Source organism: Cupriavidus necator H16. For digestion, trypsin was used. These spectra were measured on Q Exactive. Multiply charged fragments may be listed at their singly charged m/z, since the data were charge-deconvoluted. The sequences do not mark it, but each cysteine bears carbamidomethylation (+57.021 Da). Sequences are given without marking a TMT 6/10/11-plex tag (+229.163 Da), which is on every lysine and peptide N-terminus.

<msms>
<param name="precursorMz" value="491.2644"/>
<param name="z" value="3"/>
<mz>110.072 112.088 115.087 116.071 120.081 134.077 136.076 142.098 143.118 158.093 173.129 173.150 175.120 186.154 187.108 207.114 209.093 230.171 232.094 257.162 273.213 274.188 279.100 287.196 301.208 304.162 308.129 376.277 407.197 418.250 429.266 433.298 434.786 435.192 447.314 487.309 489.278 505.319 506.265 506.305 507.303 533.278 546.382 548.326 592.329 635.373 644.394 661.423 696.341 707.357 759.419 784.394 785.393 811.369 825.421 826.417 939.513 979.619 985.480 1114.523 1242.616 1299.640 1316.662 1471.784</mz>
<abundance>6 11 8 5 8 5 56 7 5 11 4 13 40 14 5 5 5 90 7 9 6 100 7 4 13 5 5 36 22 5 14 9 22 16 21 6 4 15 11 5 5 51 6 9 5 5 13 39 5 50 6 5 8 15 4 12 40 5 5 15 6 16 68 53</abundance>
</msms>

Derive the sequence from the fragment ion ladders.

From precursor m/z 491.2644 and charge 3+, the neutral mass comes to 1470.771 Da.

Reading from the C-terminal end, the y series starts at water plus a proton (19.018):
y1 376.277: +357.259 = K(+229.16)
y2 505.319: +129.042 = E
y3 661.423: +156.104 = R
y5 939.513: +278.090 = a gap, perhaps D + Y, or F + M, or M + M(+15.99)
MH+ exceeds the last y ion by 532.27, corresponding to residues not identified by this step

We read the b series from the N-terminus, starting from a proton (1.007):
b2 418.250: +417.243 = a gap, perhaps G + M, or S + T, after taking off the terminal +229.16
b3 533.278: +115.028 = D
b4 696.341: +163.063 = Y
b5 811.369: +115.028 = D
What is left from the last b ion to MH+ less water: 642.40 = residues not identified by this step

Together the steps give {417.243}DYDREK, with each open stretch written as its mass.

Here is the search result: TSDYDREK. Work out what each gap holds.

(tmt)-TS weighs 417.243, for the gap of 417.243.
Peptide mass: 1470.772 Da (calculated).

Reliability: 0.99
Assignments: whole tag 230.171, imm. Y 136.076, precursor 1471.784, b3 533.278, y5 939.513, y3 661.423, y1 376.277, y2 505.319, b5 811.369, y3-NH3 644.394, imm. R-NH3 112.088, y4-NH3 759.419, y2-H2O 487.309, b2 418.250, b4 696.341